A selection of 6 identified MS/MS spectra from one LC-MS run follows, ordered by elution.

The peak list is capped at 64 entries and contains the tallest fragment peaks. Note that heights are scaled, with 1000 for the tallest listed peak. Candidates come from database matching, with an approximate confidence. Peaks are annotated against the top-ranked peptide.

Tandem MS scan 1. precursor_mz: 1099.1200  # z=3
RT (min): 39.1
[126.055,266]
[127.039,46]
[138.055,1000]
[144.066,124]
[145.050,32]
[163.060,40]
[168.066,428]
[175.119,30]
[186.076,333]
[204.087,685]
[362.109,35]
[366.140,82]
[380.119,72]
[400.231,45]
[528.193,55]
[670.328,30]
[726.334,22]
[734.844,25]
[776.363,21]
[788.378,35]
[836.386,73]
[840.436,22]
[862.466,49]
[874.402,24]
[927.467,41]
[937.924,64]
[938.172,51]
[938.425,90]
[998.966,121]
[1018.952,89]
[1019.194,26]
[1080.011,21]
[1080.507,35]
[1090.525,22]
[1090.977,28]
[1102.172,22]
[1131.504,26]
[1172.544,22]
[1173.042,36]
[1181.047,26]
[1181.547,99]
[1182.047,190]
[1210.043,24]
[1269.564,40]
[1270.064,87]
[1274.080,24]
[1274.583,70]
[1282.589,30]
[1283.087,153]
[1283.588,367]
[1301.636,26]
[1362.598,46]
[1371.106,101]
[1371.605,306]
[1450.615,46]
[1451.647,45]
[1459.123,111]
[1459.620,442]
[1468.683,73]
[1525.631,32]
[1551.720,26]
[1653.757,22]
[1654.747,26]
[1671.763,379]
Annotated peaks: 138.06: HexNAc fragment oxonium | 144.07: HexNAc fragment oxonium | 168.07: HexNAc-2H2O oxonium | 175.12: y(1) | 186.08: HexNAc-H2O oxonium | 204.09: HexNAc oxonium | 366.14: HexHexNAc oxonium | 528.19: Hex2HexNAc oxonium | 670.33: y(5) | 734.84: Y0++ | 836.39: Y1++ | 840.44: y(7) | 927.47: y(8) | 937.92: Y2++ | 938.43: Y2++ isotope | 1018.95: Y3++ | 1090.53: y(9) | 1468.68: Y0 | 1671.76: Y1
Candidates, best first: {"YTN(HexNAc5Hex5)YSAVQETHR picked at isotope +1": "90%"}
PTMs: an N-glycan of composition HexNAc5Hex5 on N3 | Bond coverage: 5 of 11 | Precursor neutral mass: 3294.338 Da (M+1 peak)

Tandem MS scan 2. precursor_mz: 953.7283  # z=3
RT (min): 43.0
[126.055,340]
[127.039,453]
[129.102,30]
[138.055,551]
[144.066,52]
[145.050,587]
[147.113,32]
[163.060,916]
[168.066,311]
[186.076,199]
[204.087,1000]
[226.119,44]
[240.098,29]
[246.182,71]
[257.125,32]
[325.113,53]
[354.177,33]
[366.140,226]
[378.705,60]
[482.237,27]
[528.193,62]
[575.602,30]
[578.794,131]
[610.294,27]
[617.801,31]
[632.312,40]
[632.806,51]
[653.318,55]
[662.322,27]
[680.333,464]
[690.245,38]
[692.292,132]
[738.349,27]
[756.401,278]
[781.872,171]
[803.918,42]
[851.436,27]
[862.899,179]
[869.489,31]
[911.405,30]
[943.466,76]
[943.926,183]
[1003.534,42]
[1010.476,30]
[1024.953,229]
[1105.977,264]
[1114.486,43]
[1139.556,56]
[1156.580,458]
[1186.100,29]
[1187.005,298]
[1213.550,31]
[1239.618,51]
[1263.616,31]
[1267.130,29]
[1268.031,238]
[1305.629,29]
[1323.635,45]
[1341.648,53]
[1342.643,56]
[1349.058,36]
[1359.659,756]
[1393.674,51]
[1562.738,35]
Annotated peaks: 129.10: y(1)-H2O | 138.06: HexNAc fragment oxonium | 144.07: HexNAc fragment oxonium | 147.11: y(1) | 168.07: HexNAc-2H2O oxonium | 186.08: HexNAc-H2O oxonium | 204.09: HexNAc oxonium | 246.18: y(2) | 366.14: HexHexNAc oxonium | 528.19: Hex2HexNAc oxonium | 575.60: Y3+++ | 578.79: Y0++ | 680.33: Y1++ | 781.87: Y2++ | 862.90: Y3++ | 911.41: b(8) | 943.47: y(8) | 943.93: Y4++ | 1010.48: b(9) | 1024.95: Y5++ | 1156.58: Y0 | 1359.66: Y1 | 1562.74: Y2
Candidates, best first: {"N(HexNAc2Hex8)VTMNHVDVK": "90%"}
PTMs: an N-glycan of composition HexNAc2Hex8 on N1 | Mass error: +3.9 ppm | Bond coverage: 3 of 9 | Species: Bombyx mori | Precursor neutral mass: 2858.163 Da

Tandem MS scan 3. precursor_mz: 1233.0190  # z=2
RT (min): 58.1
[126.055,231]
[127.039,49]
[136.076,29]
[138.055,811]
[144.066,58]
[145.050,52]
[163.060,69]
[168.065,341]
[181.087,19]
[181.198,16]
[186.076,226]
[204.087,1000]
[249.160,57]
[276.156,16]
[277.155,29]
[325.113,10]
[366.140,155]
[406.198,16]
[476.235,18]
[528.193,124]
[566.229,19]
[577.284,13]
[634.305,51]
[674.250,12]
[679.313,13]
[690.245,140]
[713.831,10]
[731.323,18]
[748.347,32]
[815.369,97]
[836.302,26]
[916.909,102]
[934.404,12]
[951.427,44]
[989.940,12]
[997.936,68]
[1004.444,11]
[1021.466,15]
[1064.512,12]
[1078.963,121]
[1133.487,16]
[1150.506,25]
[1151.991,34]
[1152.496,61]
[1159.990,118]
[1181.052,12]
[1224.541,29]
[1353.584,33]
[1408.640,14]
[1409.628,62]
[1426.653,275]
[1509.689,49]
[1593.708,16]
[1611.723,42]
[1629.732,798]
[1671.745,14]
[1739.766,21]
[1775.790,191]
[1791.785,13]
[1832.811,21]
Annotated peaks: 136.08: immonium Y | 138.06: HexNAc fragment oxonium | 144.07: HexNAc fragment oxonium | 168.07: HexNAc-2H2O oxonium | 186.08: HexNAc-H2O oxonium | 204.09: HexNAc oxonium | 249.16: a(2) | 276.16: y(2) | 277.16: b(2) | 366.14: HexHexNAc oxonium | 406.20: b(3) | 476.24: y(4) | 528.19: Hex2HexNAc oxonium | 566.23: b(4) | 577.28: y(5) | 634.31: y(6) | 679.31: b(5) | 713.83: Y0++ | 731.32: y(7)-NH3 | 748.35: y(7) | 815.37: Y1++ | 916.91: Y2++ | 934.40: b(8)-NH3 | 951.43: b(8) | 989.94: Y2+Fuc++ | 997.94: Y3++ | 1004.44: b(9)-H2O | 1021.47: y(9) | 1078.96: Y4++ | 1133.49: b(10)-H2O | 1150.51: y(10) | 1159.99: Y5++ | 1426.65: Y0 | 1629.73: Y1 | 1775.79: Y1+Fuc | 1832.81: Y2
Candidates, best first: {"YIEC(cam)IN(HexNAc2Hex3Fuc1)GTAEEK": "90%"}
PTMs: carbamidomethylation on C4 and an N-glycan of composition HexNAc2Hex3Fuc1 on N6 | Mass error: +1.5 ppm | Bond coverage: 8 of 11 | Species: Bombyx mori | Precursor neutral mass: 2464.023 Da

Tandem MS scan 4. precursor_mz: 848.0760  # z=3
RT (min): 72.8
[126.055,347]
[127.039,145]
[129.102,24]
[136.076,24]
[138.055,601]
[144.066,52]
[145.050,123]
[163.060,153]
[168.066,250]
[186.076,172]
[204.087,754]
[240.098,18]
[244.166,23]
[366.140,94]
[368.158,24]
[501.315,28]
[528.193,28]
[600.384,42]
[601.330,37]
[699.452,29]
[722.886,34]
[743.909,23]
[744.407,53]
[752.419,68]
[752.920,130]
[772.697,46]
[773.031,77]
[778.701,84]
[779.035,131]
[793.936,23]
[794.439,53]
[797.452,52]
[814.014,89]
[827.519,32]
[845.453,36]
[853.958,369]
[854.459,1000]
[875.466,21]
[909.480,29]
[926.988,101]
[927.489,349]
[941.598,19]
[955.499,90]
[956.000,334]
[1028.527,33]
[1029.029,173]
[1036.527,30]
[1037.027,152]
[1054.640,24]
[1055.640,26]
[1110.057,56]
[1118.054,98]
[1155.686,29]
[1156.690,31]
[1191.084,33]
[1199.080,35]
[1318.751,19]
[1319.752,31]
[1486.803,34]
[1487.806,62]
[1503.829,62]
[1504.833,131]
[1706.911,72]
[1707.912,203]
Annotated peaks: 129.10: y(1)-H2O | 136.08: immonium Y | 138.06: HexNAc fragment oxonium | 144.07: HexNAc fragment oxonium | 168.07: HexNAc-2H2O oxonium | 186.08: HexNAc-H2O oxonium | 204.09: HexNAc oxonium | 244.17: y(2) | 366.14: HexHexNAc oxonium | 501.32: y(4) | 528.19: Hex2HexNAc oxonium | 600.38: y(5) | 699.45: y(6) | 752.42: Y0++ | 853.96: Y1++ | 926.99: Y1+Fuc++ | 955.50: Y2++ | 1028.53: Y2+Fuc++ | 1036.53: Y3++ | 1054.64: y(9) | 1055.64: y(9) isotope | 1155.69: y(10) | 1156.69: y(10) isotope | 1318.75: y(11) | 1503.83: Y0 | 1706.91: Y1
Candidates, best first: {"AN(HexNAc2Hex3Fuc1)YTNLQVVTRPK": "90%"}
PTMs: an N-glycan of composition HexNAc2Hex3Fuc1 on N2 | Mass error: +4.1 ppm | Bond coverage: 7 of 12 | Precursor neutral mass: 2541.206 Da

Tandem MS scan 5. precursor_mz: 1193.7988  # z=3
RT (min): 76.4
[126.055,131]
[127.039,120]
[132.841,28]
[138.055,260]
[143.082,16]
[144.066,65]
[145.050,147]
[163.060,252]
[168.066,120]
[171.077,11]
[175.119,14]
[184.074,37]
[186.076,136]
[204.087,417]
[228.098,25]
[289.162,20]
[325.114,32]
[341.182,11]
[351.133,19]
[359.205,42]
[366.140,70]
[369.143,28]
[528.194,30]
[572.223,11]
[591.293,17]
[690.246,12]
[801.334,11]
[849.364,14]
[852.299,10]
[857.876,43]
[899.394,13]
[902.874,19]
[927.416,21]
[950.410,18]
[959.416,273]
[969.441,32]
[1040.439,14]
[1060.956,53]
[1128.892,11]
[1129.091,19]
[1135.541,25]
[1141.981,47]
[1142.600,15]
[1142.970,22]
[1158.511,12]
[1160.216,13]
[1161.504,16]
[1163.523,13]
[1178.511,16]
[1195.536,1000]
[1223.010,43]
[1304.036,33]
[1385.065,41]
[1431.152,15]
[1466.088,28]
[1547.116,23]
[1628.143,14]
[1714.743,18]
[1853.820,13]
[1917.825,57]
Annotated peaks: 138.06: HexNAc fragment oxonium | 144.07: HexNAc fragment oxonium | 168.07: HexNAc-2H2O oxonium | 175.12: y(1) | 186.08: HexNAc-H2O oxonium | 204.09: HexNAc oxonium | 359.21: y(3) | 366.14: HexHexNAc oxonium | 528.19: Hex2HexNAc oxonium | 591.29: y(5) | 801.33: y(14)++ | 857.88: Y0++ | 959.42: Y1++ | 1060.96: Y2++ | 1141.98: Y3++ | 1161.50: b(11)-CH4SO | 1223.01: Y4++ | 1304.04: Y5++ | 1714.74: Y0 | 1917.83: Y1
Candidates, best first: {"IPTDM(ox)FN(HexNAc2Hex9)SSDTMPSR": "90%"}
PTMs: oxidation on M5 and an N-glycan of composition HexNAc2Hex9 on N7 | Mass error: +1.8 ppm | Bond coverage: 4 of 14 | Precursor neutral mass: 3578.375 Da

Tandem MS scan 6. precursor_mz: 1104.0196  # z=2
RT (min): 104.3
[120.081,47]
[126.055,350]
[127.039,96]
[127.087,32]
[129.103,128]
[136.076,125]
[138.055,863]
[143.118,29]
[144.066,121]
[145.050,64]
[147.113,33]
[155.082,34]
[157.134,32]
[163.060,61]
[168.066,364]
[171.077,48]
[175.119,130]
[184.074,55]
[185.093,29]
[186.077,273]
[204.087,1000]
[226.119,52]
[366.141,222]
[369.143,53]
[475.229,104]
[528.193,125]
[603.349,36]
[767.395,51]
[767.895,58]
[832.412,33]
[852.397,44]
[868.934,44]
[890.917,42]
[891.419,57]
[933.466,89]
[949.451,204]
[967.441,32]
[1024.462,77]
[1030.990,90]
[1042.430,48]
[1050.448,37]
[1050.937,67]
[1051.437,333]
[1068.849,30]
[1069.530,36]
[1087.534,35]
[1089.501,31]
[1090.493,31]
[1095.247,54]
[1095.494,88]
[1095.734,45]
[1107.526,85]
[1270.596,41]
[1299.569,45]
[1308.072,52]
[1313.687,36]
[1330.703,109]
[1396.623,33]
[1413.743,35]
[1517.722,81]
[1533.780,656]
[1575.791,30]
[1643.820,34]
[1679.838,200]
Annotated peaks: 138.06: HexNAc fragment oxonium | 144.07: HexNAc fragment oxonium | 157.13: a(2) | 168.07: HexNAc-2H2O oxonium | 175.12: y(1) | 186.08: HexNAc-H2O oxonium | 204.09: HexNAc oxonium | 366.14: HexHexNAc oxonium | 528.19: Hex2HexNAc oxonium | 603.35: y(5) | 767.40: Y1++ | 767.90: Y1++ isotope | 832.41: y(7) | 868.93: Y2++ | 933.47: y(8) | 1030.99: Y4++ | 1330.70: Y0 | 1533.78: Y1 | 1679.84: Y1+Fuc
Candidates, best first: {"AIN(HexNAc2Hex2Fuc1)VTNDVESLR": "90%"}
PTMs: an N-glycan of composition HexNAc2Hex2Fuc1 on N3 | Mass error: +6.1 ppm | Bond coverage: 4 of 11 | Precursor neutral mass: 2206.025 Da

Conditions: Taxonomy: Bombyx mori. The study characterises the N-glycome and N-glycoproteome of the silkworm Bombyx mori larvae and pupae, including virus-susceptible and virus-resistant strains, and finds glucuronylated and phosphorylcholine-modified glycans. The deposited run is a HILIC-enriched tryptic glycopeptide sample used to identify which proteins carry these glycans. Silkworm proteins, HILIC-enriched and trypsin-digested in solution (or gel bands in-gel digested), run on an Ultimate 3000 nano-HPLC with PepMap precolumn and a Q Exactive HF by LC-MS/MS. Sample conditions: extract: HILIC glycopeptide enrichment, trypsin in-solution digest. Cleaved with trypsin. The fragmentation method was HCD, and the measurements were made on Q Exactive HF.